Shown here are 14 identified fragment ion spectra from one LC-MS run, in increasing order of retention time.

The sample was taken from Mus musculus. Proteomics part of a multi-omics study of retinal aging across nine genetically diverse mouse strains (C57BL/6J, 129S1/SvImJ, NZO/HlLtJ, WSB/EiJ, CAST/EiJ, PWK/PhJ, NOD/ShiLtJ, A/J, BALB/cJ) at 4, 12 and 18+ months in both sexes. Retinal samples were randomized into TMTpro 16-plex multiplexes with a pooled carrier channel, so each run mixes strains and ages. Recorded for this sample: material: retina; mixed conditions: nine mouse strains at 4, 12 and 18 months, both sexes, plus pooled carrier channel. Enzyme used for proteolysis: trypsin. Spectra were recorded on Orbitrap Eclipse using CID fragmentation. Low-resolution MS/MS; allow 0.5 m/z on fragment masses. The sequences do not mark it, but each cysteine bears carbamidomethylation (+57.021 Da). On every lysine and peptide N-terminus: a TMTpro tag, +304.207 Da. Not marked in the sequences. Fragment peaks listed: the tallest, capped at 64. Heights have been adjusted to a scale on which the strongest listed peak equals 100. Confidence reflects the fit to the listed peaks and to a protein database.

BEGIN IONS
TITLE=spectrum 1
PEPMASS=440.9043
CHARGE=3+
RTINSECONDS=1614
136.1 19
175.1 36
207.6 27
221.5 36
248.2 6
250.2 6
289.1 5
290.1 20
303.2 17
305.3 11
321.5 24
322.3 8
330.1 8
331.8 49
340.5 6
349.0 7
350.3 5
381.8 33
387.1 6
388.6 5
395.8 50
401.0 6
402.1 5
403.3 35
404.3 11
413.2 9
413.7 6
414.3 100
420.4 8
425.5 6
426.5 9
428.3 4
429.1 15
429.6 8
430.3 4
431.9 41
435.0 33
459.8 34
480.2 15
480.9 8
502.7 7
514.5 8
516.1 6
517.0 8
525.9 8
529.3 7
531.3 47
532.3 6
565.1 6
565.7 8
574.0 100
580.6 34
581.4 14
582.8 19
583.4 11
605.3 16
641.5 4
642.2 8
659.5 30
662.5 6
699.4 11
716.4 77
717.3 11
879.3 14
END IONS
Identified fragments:
y1 +R	175.1
y2 +D	290.1
y3 +I	403.3
y4 +Q	531.3
y5 +Q	659.5
y5++	330.1
y6 +G	716.4
y7 +Y	879.3
b2 +HY	605.3
b2++	303.2
b3 +G	662.5
b3++	331.8
b4++ +Q	395.8
b5++ +Q	459.8
b7++ +ID	574.0
a1	414.3
precursor-H2O+++	435.0
imm Y	136.1
y3 13C	404.3
y4 13C	532.3
y6 13C	717.3
Assignment: HYGQQIDR
Match probability: 99%
Calculated monoisotopic mass: 1319.6907 Da | Mass error: +0.3 ppm

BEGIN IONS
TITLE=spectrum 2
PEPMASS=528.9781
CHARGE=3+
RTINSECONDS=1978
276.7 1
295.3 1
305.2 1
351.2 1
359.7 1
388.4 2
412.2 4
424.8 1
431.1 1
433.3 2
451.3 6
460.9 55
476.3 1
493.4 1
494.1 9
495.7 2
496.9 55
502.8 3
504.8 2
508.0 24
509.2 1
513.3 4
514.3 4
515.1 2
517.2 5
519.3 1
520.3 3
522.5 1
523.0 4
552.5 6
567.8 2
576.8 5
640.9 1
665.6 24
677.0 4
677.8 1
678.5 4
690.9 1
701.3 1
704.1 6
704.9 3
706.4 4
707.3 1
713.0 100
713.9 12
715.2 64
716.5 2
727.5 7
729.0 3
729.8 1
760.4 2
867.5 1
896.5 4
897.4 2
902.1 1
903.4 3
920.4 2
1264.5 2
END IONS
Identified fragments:
y1 +K	451.3
y2 +T	552.5
y3 +I	665.6
y7++	576.8
b5	920.4
b5++	460.9
b6++ +I	517.2
b5-NH3	903.4
Assignment: QRESDITK
Match probability: 99%
Calculated monoisotopic mass: 1583.9128 Da | Mass error: -0.2 ppm

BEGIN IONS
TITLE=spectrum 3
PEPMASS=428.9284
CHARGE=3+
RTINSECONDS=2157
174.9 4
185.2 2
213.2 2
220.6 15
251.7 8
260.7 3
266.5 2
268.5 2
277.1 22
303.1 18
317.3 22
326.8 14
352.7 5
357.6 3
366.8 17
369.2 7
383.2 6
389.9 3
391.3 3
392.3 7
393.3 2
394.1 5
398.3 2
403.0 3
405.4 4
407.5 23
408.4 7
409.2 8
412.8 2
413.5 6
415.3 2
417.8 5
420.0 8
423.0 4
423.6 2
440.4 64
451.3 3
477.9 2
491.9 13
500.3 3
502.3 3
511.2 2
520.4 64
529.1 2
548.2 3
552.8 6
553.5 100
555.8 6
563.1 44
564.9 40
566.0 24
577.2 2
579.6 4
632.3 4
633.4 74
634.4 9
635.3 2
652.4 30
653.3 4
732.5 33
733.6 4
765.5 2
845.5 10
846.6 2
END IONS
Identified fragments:
y2 +QR	303.1
y3 +H	440.4
y3++	220.6
y4 +I	553.5
y4++	277.1
y5 +V	652.4
y5++	326.8
y6 +L	765.5
b1 +S	392.3
b2 +Q	520.4
b3 +L	633.4
b3++	317.3
b4 +V	732.5
b4++	366.8
b5 +I	845.5
b6++ +H	491.9
b7++ +Q	555.8
b2-H2O	502.3
b1 13C	393.3
b3 13C	634.4
y5 13C	653.3
b4 13C	733.6
b5 13C	846.6
Assignment: SQLVIHQR
Match probability: 99%
Calculated monoisotopic mass: 1283.7635 Da | Mass error: -0.1 ppm

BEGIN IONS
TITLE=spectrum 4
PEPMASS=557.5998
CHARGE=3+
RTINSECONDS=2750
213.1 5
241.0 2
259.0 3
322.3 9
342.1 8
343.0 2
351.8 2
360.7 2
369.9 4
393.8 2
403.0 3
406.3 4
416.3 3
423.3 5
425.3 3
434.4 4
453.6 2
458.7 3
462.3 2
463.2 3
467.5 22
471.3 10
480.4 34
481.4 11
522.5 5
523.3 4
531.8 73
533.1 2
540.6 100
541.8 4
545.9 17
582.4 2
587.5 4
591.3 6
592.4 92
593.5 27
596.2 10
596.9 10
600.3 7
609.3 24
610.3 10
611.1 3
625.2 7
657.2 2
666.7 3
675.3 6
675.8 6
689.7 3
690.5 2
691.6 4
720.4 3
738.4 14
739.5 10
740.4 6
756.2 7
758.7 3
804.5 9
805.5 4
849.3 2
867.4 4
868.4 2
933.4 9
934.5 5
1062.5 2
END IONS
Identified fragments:
y2 +FR	322.3
y3 +T	423.3
y4 +G	480.4
y5 +E	609.3
y6 +E	738.4
y6++	369.9
y7 +E	867.4
y7++	434.4
y9++ +PD	540.6
b1 +T	406.3
b3 +GE	592.4
b5 +PD	804.5
b6 +E	933.4
b6++	467.5
b7 +E	1062.5
b7++	531.8
y4-H2O	462.3
y5-H2O	591.3
y6-H2O	720.4
y4 13C	481.4
b3 13C	593.5
y5 13C	610.3
b5 13C	805.5
y7 13C	868.4
b6 13C	934.5
Assignment: TGEPDEEEGTFR
Match probability: 99%
Calculated monoisotopic mass: 1669.7756 Da | Mass error: +1.2 ppm

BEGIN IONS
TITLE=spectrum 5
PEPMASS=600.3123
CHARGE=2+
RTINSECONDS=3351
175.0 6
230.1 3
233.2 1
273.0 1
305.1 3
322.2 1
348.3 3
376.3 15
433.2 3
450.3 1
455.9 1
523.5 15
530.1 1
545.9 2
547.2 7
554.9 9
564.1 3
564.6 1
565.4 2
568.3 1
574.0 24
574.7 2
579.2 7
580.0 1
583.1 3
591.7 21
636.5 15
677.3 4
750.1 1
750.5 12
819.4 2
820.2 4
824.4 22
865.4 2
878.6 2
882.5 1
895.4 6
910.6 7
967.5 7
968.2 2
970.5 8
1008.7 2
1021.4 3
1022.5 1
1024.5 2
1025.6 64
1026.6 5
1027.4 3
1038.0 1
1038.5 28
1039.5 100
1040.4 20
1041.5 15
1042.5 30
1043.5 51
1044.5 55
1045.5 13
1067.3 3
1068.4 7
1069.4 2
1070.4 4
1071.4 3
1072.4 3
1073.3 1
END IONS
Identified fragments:
y5	677.3
y6 +F	824.4
b1 +A	376.3
b2 +F	523.5
b3 +L	636.5
b4 +N	750.5
b5 +C	910.6
b6 +D	1025.6
y3-NH3	433.2
y4-NH3	547.2
a1	348.3
precursor-H2O++	591.7
b6 13C	1026.6
Assignment: AFLNCDR
Match probability: 99%
Calculated monoisotopic mass: 1198.6089 Da | Mass error: +0.9 ppm

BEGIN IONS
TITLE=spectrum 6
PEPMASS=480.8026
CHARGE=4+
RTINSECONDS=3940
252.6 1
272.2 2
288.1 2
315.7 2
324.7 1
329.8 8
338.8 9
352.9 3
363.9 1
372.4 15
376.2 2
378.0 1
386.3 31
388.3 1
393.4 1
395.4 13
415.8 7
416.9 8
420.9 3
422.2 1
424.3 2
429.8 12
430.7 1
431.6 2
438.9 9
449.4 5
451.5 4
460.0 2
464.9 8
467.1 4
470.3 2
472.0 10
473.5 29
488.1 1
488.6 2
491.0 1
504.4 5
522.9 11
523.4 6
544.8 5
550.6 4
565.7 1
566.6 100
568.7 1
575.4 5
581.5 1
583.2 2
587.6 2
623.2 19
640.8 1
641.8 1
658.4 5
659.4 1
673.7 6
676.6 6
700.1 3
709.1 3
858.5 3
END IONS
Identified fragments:
y3++ +KPR	352.9
y4++ +Q	416.9
y6++ +VL	522.9
y7++ +S	566.6
y8++ +I	623.2
y9++ +T	673.7
y10++ +A	709.1
b1 +A	376.2
b2 +Q	504.4
b3 +A	575.4
b4 +T	676.6
b4++	338.8
b5++ +I	395.4
b6++ +S	438.9
b4-H2O	658.4
b6-H2O	858.5
b6-H2O++	429.8
b4-H2O 13C	659.4
Assignment: AQATISVLQKPR
Match probability: 99%
Calculated monoisotopic mass: 1919.1813 Da | Mass error: -0.0 ppm

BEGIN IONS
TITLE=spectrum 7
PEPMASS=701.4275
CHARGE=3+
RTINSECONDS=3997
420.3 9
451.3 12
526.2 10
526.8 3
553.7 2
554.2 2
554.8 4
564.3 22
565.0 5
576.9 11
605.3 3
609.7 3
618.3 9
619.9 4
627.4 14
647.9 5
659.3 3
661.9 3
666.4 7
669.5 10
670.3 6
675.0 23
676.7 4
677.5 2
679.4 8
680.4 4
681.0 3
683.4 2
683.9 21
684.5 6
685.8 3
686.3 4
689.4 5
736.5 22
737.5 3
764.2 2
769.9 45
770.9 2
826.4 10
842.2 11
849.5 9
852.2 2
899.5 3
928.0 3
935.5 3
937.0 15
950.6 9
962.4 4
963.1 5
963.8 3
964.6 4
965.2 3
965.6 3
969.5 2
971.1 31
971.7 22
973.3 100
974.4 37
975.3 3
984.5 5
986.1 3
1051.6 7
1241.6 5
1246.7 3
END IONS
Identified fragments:
y1 +K	451.3
y2 +L	564.3
y3 +D	679.4
y4 +G	736.5
y5 +L	849.5
y6 +T	950.6
y10++	842.2
b1 +D	420.3
b5++	576.9
b6++ +T	627.4
b7++ +L	683.9
b9++ +GD	769.9
b10++ +L	826.4
b6-H2O++	618.3
b7-H2O++	675.0
y7++ or b4++	526.2
y3 13C	680.4
y4 13C	737.5
Assignment: DKAQTTLGDLK
Match probability: 99%
Calculated monoisotopic mass: 2101.2565 Da | Mass error: +2.0 ppm

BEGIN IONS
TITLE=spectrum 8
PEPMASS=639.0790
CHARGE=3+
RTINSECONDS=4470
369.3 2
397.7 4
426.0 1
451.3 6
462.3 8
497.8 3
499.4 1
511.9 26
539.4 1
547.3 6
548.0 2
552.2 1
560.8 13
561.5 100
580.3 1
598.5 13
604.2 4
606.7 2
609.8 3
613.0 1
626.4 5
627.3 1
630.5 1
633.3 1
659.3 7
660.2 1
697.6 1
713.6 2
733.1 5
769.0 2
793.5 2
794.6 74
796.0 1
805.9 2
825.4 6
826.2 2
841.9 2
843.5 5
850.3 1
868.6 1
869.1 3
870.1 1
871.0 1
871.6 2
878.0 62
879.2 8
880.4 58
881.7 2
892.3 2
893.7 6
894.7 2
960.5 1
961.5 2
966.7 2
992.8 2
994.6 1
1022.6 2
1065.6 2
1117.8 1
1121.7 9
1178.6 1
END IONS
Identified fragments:
y1 +K	451.3
y2 +F	598.5
y5 +VPV	893.7
y6 +V	992.8
b3++ +KGE	462.3
b4++ +V	511.9
b8++	733.1
y7++ or b5++	561.5
y4 or b2	794.6
y7 or b5	1121.7
y5 13C	894.7
Assignment: KGEVVPVFK
Match probability: 99%
Calculated monoisotopic mass: 1914.2124 Da | Mass error: +1.4 ppm

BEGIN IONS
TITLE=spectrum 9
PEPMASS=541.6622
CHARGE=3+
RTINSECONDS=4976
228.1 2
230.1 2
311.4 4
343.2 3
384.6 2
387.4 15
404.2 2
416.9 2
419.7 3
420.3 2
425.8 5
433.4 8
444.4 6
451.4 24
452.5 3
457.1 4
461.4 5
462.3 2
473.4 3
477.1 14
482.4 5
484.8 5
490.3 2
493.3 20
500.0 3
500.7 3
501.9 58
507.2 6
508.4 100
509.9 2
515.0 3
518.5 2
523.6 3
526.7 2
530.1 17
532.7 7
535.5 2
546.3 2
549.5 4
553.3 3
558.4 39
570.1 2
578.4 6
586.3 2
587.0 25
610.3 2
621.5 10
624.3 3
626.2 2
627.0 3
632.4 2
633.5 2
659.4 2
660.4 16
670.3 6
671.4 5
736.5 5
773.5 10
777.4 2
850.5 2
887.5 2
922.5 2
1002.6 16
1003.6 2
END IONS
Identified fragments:
y1 +K	451.4
y2 +G	508.4
y3 +L	621.5
y4 +D	736.5
y5 +N	850.5
y5++	425.8
y6++ +L	482.4
b3 +QIN	660.4
b4 +L	773.5
b4++	387.4
b5 +N	887.5
b5++	444.4
b6 +D	1002.6
b6++	501.9
b7++ +L	558.4
a2	518.5
b8++ or y8-H2O++	587.0
y1 13C	452.5
b6 13C	1003.6
Assignment: QINLNDLGK
Match probability: 99%
Calculated monoisotopic mass: 1621.9649 Da | Mass error: -0.0 ppm

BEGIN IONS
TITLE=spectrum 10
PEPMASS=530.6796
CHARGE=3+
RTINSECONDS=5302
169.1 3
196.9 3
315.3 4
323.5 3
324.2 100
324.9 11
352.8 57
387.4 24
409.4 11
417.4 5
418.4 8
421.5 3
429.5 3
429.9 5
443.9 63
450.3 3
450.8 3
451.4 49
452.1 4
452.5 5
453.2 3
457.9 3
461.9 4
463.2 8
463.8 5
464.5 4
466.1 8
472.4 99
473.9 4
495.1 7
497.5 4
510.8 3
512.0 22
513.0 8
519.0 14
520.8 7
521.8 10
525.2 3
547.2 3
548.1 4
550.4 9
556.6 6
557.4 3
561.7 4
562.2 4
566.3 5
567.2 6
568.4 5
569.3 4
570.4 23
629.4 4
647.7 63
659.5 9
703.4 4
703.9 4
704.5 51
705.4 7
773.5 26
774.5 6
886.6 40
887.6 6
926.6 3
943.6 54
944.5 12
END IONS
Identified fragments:
y1 +K	451.4
y2 +V	550.4
y3 +P	647.7
y3++	324.2
y4 +G	704.5
y4++	352.8
y5++ +L	409.4
b1 +L	418.4
b3 +IQ	659.5
b4 +N	773.5
b4++	387.4
b5 +L	886.6
b5++	443.9
b6 +G	943.6
b6++	472.4
b8++ +PV	570.4
y3-H2O	629.4
b7-H2O++	512.0
y4 13C	705.4
b4 13C	774.5
b5 13C	887.6
b6 13C	944.5
Assignment: LIQNLGPVK
Match probability: 99%
Calculated monoisotopic mass: 1589.0162 Da | Mass error: +0.5 ppm

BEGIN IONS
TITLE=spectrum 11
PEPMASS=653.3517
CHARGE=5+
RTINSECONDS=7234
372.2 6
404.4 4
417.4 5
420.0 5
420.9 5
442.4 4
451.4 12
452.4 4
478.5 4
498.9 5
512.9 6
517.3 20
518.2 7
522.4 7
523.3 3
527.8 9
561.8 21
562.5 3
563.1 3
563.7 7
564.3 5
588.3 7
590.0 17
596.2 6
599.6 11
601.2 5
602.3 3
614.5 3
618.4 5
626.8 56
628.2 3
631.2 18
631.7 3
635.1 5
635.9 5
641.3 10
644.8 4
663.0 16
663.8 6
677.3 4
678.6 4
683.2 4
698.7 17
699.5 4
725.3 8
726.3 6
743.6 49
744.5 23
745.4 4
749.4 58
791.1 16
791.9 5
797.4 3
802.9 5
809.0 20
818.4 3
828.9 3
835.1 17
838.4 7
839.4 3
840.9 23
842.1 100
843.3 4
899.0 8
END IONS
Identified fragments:
y3 +LER	417.4
y11++	663.0
y12++ +A	698.7
y13++ +T	749.4
y14++ +W	842.1
y14+++	561.8
y15+++ +L	599.6
b1 +V	404.4
b2 +L	517.3
b4 +PE	743.6
b12++	791.1
b2 13C	518.2
b4 13C	744.5
Assignment: VLPEPPSAEDQLWTAPELLRDPSLER
Match probability: 90%
Calculated monoisotopic mass: 3261.7206 Da | Mass error: +0.5 ppm

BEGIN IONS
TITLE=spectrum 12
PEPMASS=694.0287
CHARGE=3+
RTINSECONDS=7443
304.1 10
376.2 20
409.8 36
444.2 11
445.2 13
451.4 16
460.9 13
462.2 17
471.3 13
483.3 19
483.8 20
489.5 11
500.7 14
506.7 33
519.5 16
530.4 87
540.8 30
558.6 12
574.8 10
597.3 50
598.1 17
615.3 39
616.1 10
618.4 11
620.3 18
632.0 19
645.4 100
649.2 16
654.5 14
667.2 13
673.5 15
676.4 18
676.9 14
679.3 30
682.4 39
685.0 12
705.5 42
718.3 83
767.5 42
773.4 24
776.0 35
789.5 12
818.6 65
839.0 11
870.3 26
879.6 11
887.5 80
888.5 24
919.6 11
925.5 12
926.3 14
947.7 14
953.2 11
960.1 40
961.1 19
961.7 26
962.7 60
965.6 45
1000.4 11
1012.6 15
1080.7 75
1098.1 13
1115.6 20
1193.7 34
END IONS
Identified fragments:
y2 +ER	304.1
y4 +PE	530.4
y5 +D	645.4
y6 +Q	773.4
y7 +N	887.5
y7++	444.2
y8 +I	1000.4
y8++	500.7
y9 +D	1115.6
y9++	558.6
y10++ +F	632.0
b2 +TL	519.5
b3 +W	705.5
b4 +L	818.6
b5 +F	965.6
b6 +D	1080.7
b7 +I	1193.7
b7++	597.3
b8++ +N	654.5
b9++ +Q	718.3
b10++ +D	776.0
b5-H2O	947.7
y7 13C	888.5
Assignment: TLWLFDINQDPEER
Match probability: 99%
Calculated monoisotopic mass: 2079.0598 Da | Mass error: +2.2 ppm

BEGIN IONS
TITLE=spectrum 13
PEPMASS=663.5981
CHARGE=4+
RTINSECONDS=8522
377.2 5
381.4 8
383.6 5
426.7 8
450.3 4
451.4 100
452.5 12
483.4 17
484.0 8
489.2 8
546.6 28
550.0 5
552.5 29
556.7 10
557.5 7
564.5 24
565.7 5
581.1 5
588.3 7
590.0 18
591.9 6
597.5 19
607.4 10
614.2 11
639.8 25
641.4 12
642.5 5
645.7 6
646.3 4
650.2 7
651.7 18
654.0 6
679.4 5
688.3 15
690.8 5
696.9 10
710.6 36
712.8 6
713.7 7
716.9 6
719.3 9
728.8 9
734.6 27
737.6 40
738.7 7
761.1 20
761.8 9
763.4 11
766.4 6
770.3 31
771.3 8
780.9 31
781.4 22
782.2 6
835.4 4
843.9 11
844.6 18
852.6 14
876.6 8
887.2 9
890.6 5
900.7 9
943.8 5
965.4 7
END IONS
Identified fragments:
y1 +K	451.4
y2 +L	564.5
y4 +SD	766.4
y8++	590.0
y9++ +V	639.8
y11++ +DF	770.3
y12++ +F	843.9
y13++ +L	900.7
b4	852.6
b5 +L	965.4
b8++ +FDF	688.3
b9++ +V	737.6
b10++ +S	780.9
b12++ +DP	887.2
y7++ or y2-H2O	546.6
y1 13C	452.5
y2 13C	565.7
Assignment: QCCVLFDFVSDPLSDLK
Match probability: 99%
Calculated monoisotopic mass: 2650.3632 Da | Mass error: +0.0 ppm

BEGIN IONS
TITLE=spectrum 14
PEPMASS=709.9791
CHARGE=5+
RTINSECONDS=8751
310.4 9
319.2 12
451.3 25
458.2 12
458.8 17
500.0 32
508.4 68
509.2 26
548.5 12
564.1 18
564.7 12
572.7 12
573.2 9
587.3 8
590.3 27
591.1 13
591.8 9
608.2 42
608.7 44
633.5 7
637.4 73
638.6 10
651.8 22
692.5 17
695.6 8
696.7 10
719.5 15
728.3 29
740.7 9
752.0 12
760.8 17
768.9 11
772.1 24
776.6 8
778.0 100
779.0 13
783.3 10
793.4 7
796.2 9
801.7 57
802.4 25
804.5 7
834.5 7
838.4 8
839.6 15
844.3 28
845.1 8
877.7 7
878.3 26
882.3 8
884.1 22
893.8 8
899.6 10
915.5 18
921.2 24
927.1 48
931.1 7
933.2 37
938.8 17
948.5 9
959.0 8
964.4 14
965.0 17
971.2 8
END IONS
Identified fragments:
y1 +K	451.3
y2 +G	508.4
y3 +E	637.4
y3++	319.2
y11++	793.4
y18+++	778.0
y19+++ +A	801.7
b3 +GDI	590.3
b5 +PD	802.4
b6 +L	915.5
y5-NH3	834.5
y20+++ or y12++	844.3
y2 13C	509.2
Assignment: GDIPDLTQAPSSLMETLEQHLNTLEGK
Match probability: 90%
Calculated monoisotopic mass: 3544.8580 Da | Mass error: +0.3 ppm